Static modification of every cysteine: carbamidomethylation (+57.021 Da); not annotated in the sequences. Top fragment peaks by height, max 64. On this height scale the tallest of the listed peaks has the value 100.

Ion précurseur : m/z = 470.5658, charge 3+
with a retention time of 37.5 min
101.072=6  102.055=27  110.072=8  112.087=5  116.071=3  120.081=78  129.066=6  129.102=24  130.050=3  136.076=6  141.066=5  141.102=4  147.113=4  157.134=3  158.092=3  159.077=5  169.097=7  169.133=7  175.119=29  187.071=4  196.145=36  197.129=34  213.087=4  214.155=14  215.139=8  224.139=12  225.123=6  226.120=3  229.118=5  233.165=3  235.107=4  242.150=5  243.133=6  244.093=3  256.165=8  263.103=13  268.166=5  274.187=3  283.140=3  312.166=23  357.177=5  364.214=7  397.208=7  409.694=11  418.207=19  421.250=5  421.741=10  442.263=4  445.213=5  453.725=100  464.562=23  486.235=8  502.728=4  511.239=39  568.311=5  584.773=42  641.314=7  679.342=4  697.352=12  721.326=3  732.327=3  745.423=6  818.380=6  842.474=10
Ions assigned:
m/z 175.119: y_1 +R
m/z 312.166: y_4(2+) +RYE
m/z 418.207: y_6(2+) +PD
m/z 453.725: y_7(2+) +A
m/z 511.239: y_8(2+) +D
m/z 584.773: y_9(2+) +F
m/z 641.314: y_10(2+) +L
m/z 242.150: b_2 +QL
m/z 158.092: y_1-NH3
m/z 721.326: y_5-NH3
m/z 818.380: y_6-NH3
m/z 409.694: y_6-NH3(2+)
m/z 445.213: y_7-NH3(2+)
m/z 502.728: y_8-NH3(2+)
m/z 224.139: b_2-H2O
m/z 225.123: b_2-NH3
m/z 486.235: b_4-H2O
m/z 101.072: a_1
m/z 214.155: a_2
m/z 464.562: prec-H2O(3+)
m/z 141.102: int AP-CO
m/z 159.077: int DA-CO
m/z 169.097: int AP
m/z 187.071: int DA
m/z 213.087: int PD
m/z 235.107: int FD-CO
m/z 263.103: int FD
m/z 102.055: Imm-E
m/z 112.087: Imm-R-NH3
m/z 120.081: Imm-F
m/z 136.076: Imm-Y
First choice: QLFDAPDRYER
Confidence in the match: near certain, 99%
Formula: C62H92N18O20 | Precursor error: +1.4 ppm | Matched intensity: 67% | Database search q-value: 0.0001 | Taxon: Myxococcus xanthus | Neutral mass: 1408.676 Da | Residues the ladder does not order: P6-D7, R8-E10

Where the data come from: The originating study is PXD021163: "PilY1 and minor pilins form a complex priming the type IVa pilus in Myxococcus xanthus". Origin (species): Myxococcus xanthus DK 1622. Conditions of this sample: strain: DK1622 derivative. Enzyme: trypsin. MS instrument: Q Exactive.